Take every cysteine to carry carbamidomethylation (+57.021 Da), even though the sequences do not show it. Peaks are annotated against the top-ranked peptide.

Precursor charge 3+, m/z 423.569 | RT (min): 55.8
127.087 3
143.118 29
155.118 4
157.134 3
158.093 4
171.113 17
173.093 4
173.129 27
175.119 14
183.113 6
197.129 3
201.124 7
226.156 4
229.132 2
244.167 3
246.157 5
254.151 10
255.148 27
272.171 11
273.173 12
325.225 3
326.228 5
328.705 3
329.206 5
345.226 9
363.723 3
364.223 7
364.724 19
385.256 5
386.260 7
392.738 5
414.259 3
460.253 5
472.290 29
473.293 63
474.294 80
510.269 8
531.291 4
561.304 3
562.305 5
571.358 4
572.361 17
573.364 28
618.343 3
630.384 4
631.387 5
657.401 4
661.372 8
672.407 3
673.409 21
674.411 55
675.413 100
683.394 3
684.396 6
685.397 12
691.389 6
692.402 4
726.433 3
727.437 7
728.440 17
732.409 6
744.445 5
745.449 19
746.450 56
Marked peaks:
| m/z | ion |
|---|---|
| 158.093 | y(1)-NH3 |
| 175.119 | y(1) |
| 229.132 | y(2)-NH3 |
| 246.157 | y(2) |
| 345.226 | y(3) |
| 460.253 | y(4) |
| 510.269 | b(4)-H2O |
| 531.291 | y(5) |
Match: ELERPLADVAR
Confidence: 0.90
Matched intensity: 6% | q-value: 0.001 | Measured neutral mass: 1267.685 Da | Order taken from the database: E1-L6

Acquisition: The sample derives from Mycobacterium tuberculosis H37Rv. Peptides were generated by digestion with trypsin. Measurements were performed with Orbitrap Eclipse as the instrument.